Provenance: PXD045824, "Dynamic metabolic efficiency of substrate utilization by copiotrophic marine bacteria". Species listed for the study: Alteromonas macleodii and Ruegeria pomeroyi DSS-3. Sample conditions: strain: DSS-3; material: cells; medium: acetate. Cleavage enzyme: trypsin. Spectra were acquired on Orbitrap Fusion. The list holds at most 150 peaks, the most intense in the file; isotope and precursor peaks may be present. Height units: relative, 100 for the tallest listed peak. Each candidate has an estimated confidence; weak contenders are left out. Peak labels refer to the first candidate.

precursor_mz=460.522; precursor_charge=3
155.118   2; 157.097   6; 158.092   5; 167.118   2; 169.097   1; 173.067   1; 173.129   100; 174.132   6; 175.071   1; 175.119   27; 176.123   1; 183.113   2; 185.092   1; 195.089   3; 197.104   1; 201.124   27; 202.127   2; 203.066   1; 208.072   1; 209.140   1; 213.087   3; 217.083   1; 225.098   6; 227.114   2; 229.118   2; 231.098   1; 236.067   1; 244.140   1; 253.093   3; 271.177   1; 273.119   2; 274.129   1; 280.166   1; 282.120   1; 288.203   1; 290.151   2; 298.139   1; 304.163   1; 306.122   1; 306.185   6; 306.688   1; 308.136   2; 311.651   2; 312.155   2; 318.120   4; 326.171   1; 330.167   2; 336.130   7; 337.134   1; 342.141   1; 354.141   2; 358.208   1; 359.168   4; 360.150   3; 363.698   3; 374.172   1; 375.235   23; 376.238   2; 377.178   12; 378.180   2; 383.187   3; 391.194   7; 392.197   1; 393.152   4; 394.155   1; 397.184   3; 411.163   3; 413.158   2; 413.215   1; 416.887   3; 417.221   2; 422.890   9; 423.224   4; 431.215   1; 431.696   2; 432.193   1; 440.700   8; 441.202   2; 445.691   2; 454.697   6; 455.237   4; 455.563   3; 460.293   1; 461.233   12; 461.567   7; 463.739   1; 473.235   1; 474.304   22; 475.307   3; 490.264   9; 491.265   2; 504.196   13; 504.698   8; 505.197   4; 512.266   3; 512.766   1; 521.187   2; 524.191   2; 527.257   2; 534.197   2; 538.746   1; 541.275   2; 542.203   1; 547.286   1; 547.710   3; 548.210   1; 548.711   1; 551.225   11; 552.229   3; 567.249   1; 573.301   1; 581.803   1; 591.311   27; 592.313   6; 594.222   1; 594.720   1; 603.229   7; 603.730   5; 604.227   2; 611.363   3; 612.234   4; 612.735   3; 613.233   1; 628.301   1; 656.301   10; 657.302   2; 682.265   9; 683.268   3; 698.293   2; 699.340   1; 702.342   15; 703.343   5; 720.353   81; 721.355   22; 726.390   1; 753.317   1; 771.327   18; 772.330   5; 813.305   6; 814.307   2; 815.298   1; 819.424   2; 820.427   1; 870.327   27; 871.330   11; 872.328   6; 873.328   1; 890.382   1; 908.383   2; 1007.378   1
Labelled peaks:
- y1, 175.119
- y2, 304.163
- y3, 391.194
- y4, 551.225
- y5, 682.265
- y6, 813.305
- y7, 870.327
- y8, 1007.378
- y8^2+, 504.196
- y9^2+, 547.710
- y10^2+, 612.234
- b2, 157.097
- b6, 567.249
- b7, 698.293
- b11^2+, 603.229
- y1-NH3, 158.092
- y4-NH3, 534.197
- b11-H2O^2+, 594.222
- internal SHG, 282.120
- internal ESH-H2O, 336.130
- internal ESH, 354.141
- internal ESHG, 411.163
- internal SHGM, 413.158
- y1 M+1, 176.123
- internal ESH-H2O M+1, 337.134
- y3 M+1, 392.197
- y8^2+ M+1, 504.698
- y8^2+ M+2, 505.197
- y9^2+ M+1, 548.210
- y9^2+ M+2, 548.711
- y4 M+1, 552.229
- b11-H2O^2+ M+1, 594.720
- b11^2+ M+1, 603.730
- b11^2+ M+2, 604.227
- y10^2+ M+1, 612.735
- y10^2+ M+2, 613.233
- y5 M+1, 683.268
- y6 M+1, 814.307
- y7 M+1, 871.330
- y7 M+2, 872.328
- y7 M+3, 873.328
Call: GVESHGMMC(+57.02)SER
Posterior probability: 0.99
Chemical formula: C52H86N18O20S3
Intensity explained: 26%
Bond coverage: 10 of 11
Species: Ruegeria pomeroyi
Measured neutral mass: 1378.544 Da
Apparently also in the isolation window: TVETLSDR, 2+, precursor 460.74. Ions: b2 201.124, b3 330.167, y3 377.178, b4 431.215, y4 490.264, y5 591.311, y6 720.353, y7 819.424